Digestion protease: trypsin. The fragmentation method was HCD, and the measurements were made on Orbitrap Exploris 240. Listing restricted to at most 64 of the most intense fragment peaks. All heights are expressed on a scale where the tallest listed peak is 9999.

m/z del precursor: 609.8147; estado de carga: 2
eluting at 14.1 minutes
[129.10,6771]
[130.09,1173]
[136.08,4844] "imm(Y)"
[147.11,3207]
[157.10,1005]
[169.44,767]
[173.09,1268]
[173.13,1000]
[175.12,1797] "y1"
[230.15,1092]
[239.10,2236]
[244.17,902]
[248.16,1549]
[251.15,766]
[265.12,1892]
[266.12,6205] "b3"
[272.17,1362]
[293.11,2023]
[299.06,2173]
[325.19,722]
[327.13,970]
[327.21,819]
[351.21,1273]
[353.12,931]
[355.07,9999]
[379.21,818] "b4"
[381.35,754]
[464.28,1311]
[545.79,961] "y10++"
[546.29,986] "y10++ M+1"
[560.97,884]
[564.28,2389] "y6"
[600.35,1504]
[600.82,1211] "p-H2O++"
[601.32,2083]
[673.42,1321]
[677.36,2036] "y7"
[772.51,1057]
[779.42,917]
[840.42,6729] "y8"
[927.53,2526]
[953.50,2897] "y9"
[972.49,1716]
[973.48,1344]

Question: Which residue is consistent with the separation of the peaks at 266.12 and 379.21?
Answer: The interval measures 113.09 and matches leucine or isoleucine (L/I), residue mass 113.08.

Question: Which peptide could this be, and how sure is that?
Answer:
1) AGHIYISGSASR 99%

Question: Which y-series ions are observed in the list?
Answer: y1, y6, y7, y8, y9 and y10.

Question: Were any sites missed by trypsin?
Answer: No missed cleavages.

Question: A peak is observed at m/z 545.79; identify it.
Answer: The annotation at m/z 545.79 is y10++, which stands for the last 10 residues (HIYISGSASR), charge 2+.